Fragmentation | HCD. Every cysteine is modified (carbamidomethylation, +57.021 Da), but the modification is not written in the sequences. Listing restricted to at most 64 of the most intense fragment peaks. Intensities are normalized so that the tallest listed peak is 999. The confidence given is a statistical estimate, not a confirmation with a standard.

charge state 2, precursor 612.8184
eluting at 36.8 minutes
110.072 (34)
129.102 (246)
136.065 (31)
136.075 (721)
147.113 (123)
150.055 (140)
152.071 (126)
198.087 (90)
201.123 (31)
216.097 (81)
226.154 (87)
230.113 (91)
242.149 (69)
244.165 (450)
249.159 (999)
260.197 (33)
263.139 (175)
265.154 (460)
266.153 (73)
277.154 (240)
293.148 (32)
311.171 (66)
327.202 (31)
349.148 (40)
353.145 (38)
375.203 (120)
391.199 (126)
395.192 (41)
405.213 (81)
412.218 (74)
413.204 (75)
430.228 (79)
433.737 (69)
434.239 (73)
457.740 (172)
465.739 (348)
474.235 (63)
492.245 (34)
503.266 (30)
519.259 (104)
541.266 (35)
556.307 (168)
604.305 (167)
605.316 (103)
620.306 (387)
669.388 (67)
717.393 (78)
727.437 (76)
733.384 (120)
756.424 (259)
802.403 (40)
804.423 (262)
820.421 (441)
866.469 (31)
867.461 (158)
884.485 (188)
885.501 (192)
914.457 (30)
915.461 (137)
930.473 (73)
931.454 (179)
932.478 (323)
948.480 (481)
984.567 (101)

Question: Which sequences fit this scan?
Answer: YIQSLTQM(ox)PK - high, 99%

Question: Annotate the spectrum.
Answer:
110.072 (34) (?)
129.102 (246) (y1-H2O)
136.065 (31) (?)
136.075 (721) (immonium Y)
147.113 (123) (y1)
150.055 (140) (?)
152.071 (126) (?)
198.087 (90) (internal QS-H2O)
201.123 (31) (internal SL)
216.097 (81) (internal QS)
226.154 (87) (y2-H2O)
230.113 (91) (internal TQ)
242.149 (69) (internal IQ)
244.165 (450) (y2)
249.159 (999) (a2)
260.197 (33) (?)
263.139 (175) (?)
265.154 (460) (?)
266.153 (73) (?)
277.154 (240) (b2)
293.148 (32) (?)
311.171 (66) (?)
327.202 (31) (y3-CH4SO)
349.148 (40) (?)
353.145 (38) (?)
375.203 (120) (?)
391.199 (126) (y3)
395.192 (41) (?)
405.213 (81) (b3)
412.218 (74) (?)
413.204 (75) (?)
430.228 (79) (internal QSLT)
433.737 (69) (?)
434.239 (73) (?)
457.740 (172) (?)
465.739 (348) (y8-H2O 2+)
474.235 (63) (b4-H2O)
492.245 (34) (b4)
503.266 (30) (?)
519.259 (104) (y4)
541.266 (35) (?)
556.307 (168) (y5-CH4SO)
604.305 (167) (precursor-NH3 2+)
605.316 (103) (?)
620.306 (387) (y5)
669.388 (67) (y6-CH4SO)
717.393 (78) (?)
727.437 (76) (?)
733.384 (120) (y6)
756.424 (259) (y7-CH4SO)
802.403 (40) (?)
804.423 (262) (?)
820.421 (441) (y7)
866.469 (31) (?)
867.461 (158) (?)
884.485 (188) (y8-CH4SO)
885.501 (192) (?)
914.457 (30) (?)
915.461 (137) (?)
930.473 (73) (y8-H2O)
931.454 (179) (y8-NH3)
932.478 (323) (?)
948.480 (481) (y8)
984.567 (101) (?)

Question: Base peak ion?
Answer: The peak at m/z 249.159 belongs to a2, i.e. the first 2 residues (YI), charge 1+, minus CO.

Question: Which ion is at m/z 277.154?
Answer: m/z 277.154 is identified as b2, representing the first 2 residues (YI), charge 1+.

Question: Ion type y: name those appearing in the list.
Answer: y1, y2, y3, y4, y5, y6, y7 and y8.

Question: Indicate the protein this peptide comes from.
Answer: Mitogen-activated protein kinase 14 (MAPK14, Q16539), residues 258 to 267.